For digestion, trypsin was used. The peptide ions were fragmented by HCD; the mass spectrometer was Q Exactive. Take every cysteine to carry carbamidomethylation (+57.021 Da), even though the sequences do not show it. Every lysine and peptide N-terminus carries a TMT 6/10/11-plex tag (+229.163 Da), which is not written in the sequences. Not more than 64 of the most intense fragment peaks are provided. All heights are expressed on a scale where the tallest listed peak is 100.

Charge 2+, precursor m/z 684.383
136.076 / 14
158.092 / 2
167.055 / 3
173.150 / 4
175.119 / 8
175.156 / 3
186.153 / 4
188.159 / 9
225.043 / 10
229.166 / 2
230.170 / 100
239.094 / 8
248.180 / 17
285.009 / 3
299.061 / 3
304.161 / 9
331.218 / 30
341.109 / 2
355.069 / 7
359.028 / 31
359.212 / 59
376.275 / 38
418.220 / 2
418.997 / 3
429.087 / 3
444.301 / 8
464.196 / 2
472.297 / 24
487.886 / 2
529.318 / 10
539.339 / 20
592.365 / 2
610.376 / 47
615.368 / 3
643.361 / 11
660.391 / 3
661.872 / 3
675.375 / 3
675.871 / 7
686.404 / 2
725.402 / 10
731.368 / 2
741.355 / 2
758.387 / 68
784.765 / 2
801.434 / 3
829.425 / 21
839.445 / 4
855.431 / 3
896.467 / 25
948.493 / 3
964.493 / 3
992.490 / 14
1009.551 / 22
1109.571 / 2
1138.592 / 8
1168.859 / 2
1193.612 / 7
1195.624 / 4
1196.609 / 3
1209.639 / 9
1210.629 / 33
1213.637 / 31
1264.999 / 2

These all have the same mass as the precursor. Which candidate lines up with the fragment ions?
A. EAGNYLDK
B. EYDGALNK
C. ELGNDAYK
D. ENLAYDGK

Option: C; peptide: ELGNDAYK.

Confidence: 99%
Ions assigned: {"imm. Y": 136.076, "tag ion": 230.170, "a1": 331.218, "b1": 359.212, "y1": 376.275, "a2": 444.301, "b2": 472.297, "b3": 529.318, "y2": 539.339, "y3-H2O": 592.365, "y3": 610.376, "a4": 615.368, "b4": 643.361, "precursor-H2O++": 675.375, "precursor-NH3++": 675.871, "y4": 725.402, "b5-NH3": 741.355, "b5": 758.387, "a6": 801.434, "b6": 829.425, "y5": 839.445, "y6": 896.467, "a7": 964.493, "b7": 992.490, "y7": 1009.551}